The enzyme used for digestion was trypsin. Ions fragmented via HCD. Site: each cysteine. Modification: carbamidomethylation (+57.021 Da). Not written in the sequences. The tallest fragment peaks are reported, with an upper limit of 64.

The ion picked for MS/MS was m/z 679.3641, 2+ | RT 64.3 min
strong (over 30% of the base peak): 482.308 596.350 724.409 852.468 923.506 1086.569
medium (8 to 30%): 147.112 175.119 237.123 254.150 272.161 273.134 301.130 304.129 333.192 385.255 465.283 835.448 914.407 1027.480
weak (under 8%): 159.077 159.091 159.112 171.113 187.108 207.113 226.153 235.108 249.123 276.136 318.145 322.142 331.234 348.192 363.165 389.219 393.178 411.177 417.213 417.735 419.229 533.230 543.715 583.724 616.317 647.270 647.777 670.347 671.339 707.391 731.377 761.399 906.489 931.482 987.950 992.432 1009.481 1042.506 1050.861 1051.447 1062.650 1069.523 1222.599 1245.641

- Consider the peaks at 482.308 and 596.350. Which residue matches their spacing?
  Gap: 114.042 | Match: asparagine (N) | Residue mass: 114.043

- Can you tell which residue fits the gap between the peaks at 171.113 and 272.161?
  Peak-to-peak difference 101.048; matches threonine (T), residue mass 101.048.

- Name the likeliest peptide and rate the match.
  LGTYAQQNPPIR
Estimated confidence: high

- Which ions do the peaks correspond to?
  int. GT at 159.077, b2 at 171.113, y1 at 175.119, int. YA-CO at 207.113, int. YA at 235.108, b3-H2O at 254.150, b3 at 272.161, int. GTY-H2O at 304.129, int. GTY at 322.142, int. YAQ at 363.165, y3 at 385.255, int. GTYA at 393.178, b4-H2O at 417.213, y4-NH3 at 465.283, y4 at 482.308, y5 at 596.350, y6 at 724.409, y7-NH3 at 835.448, y7 at 852.468, y8 at 923.506, y9 at 1086.569

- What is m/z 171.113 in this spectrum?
  At m/z 171.113 the ion is b2, which denotes the first 2 residues (LG), charge 1+.

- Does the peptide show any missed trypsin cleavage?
  Count: 0.

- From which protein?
  Dihydroorotase (AZI85_14520, A0A150WV69, Bdellovibrio bacteriovorus), residues 279 to 290 (other genes whose proteins hold it: 3).